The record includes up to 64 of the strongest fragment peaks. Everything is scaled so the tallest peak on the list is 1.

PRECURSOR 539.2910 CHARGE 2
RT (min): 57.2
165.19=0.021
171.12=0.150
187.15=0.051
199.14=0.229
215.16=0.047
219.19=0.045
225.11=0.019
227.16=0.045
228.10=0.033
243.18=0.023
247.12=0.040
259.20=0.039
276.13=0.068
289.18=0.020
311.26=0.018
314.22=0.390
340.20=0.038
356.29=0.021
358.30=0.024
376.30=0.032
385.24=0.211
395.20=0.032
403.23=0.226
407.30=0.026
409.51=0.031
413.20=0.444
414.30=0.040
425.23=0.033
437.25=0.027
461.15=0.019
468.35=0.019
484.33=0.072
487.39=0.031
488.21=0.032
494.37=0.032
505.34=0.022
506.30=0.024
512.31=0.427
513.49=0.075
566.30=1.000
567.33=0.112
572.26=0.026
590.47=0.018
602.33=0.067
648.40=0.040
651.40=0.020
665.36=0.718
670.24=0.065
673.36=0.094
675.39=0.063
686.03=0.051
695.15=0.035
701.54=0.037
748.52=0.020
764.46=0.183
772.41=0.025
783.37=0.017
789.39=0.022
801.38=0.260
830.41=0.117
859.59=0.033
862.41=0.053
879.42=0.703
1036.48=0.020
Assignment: VVDVVYNNR (near certain)
Modified residues: none
Chemical formula: C47H76N14O15
From protein: IgE-dependent histamine-releasing factor, putative (CGC20_12155, A0A3S7WYJ2)
Protein positions: 68-76
Taxon: Leishmania donovani
Measured neutral mass: 1076.567 Da
Peak labels: 171.12 -> a2 | 199.14 -> b2 | 289.18 -> y2 | 314.22 -> b3 | 385.24 -> y3-H2O or a4 | 395.20 -> b4-H2O | 403.23 -> y3 | 413.20 -> b4 | 414.30 -> b4 isotope | 484.33 -> a5 | 494.37 -> b5-H2O | 512.31 -> b5 | 513.49 -> b5 isotope | 566.30 -> y4 | 567.33 -> y4 isotope | 648.40 -> y5-NH3 | 665.36 -> y5 | 675.39 -> b6 | 764.46 -> y6 | 772.41 -> b7-NH3 | 789.39 -> b7 | 862.41 -> y7-NH3 | 879.42 -> y7

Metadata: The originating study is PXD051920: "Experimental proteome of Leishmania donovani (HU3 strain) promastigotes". The biological material was derived from Leishmania donovani. Experimental condition: strain: HU3; material: promastigote cells; time: mid-logarithmic growth phase; medium: RPMI with 10% fetal bovine serum and hemin. The sample was digested using trypsin. Data acquired on LTQ Orbitrap Velos. Fragments were measured at unit resolution, so match them within 0.5 m/z.